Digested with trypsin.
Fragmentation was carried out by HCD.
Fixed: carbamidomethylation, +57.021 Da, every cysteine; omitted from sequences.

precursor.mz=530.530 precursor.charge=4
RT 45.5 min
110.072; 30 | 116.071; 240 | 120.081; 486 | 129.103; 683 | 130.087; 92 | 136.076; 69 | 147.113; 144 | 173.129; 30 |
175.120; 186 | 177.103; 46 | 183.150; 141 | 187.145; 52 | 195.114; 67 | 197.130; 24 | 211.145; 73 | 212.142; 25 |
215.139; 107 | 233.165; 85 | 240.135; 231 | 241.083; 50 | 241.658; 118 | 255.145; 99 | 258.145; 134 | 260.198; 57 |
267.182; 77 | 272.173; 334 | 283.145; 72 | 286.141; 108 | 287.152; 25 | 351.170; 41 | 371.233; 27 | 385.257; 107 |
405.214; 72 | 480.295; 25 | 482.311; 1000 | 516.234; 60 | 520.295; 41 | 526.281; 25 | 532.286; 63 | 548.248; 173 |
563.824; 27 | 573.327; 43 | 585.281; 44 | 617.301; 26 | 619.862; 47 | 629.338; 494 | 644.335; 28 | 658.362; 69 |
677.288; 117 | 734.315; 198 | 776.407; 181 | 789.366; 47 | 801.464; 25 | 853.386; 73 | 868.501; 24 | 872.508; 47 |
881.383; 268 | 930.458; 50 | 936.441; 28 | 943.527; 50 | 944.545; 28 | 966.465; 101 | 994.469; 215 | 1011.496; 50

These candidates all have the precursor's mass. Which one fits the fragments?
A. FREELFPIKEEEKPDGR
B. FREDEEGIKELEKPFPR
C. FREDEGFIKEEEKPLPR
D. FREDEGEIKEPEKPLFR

Answer C: FREDEGFIKEEEKPLPR.

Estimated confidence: 0.99
Peak labels: y_4 = 482.31, immonium F = 120.08, y_2 = 272.17, b_7 = 881.38, int(KE-H2O) = 240.14, b_8 = 994.47, b_6 = 734.32, y_1 = 175.12, b_4 = 548.25, int(PL-CO) = 183.15, int(KE) = 258.15, y_4^2 = 241.66, b_5 = 677.29, y_3 = 385.26, y_2-NH3 = 255.15, int(PL) = 211.15, a_7 = 853.39, int(KEEE) = 516.23, y_10^2 = 619.86, int(IKE) = 371.23, b_10-H2O^2 = 617.30, b_2-NH3 = 287.15, y_7 = 868.50